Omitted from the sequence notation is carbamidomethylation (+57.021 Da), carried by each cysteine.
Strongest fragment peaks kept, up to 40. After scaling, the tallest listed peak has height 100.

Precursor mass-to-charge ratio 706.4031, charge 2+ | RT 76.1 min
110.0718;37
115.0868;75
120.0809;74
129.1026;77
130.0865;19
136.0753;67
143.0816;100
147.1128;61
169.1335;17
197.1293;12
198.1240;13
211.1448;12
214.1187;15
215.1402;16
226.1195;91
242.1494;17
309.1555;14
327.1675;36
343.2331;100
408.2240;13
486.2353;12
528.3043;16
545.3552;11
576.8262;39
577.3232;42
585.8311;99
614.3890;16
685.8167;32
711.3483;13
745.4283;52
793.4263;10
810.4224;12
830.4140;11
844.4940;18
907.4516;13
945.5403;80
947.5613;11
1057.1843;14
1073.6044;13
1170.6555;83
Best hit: (carb)-VVPQTVMATVPVK
Match confidence: high, 99%
Modified residues: carbamylation on the N-terminus
Elemental formula: C63H110N16O18S
Bonds covered: 9 of 12
Protein's organism: Homo sapiens
Measured neutral mass: 1410.792 Da
Stretches of unproven order: A8-V10, P11-V12
Fragment matches:
m/z 115.0868: a1
m/z 129.1026: y1-H2O
m/z 130.0865: y1-NH3
m/z 143.0816: b1
m/z 147.1128: y1
m/z 169.1335: int(VP-CO)
m/z 197.1293: int(VP)
m/z 198.1240: int(PQ-CO)
m/z 226.1195: int(PQ)
m/z 242.1494: b2
m/z 309.1555: int(PQT-H2O)
m/z 327.1675: int(PQT)
m/z 343.2331: y3
m/z 528.3043: y10-H2O++
m/z 576.8262: y11-H2O++
m/z 577.3232: y11-NH3++
m/z 585.8311: y11++
m/z 614.3890: y6
m/z 745.4283: y7
m/z 844.4940: y8
m/z 945.5403: y9
m/z 1073.6044: y10
m/z 1170.6555: y11

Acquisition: The sample analysed here came from Homo sapiens. Sample details: strain: U2OS; treatment: hydroxyurea; time: 2 h; extract: His10-SUMO-2 conjugate purification (denaturing). Enzyme: trypsin. Fragmentation used: HCD.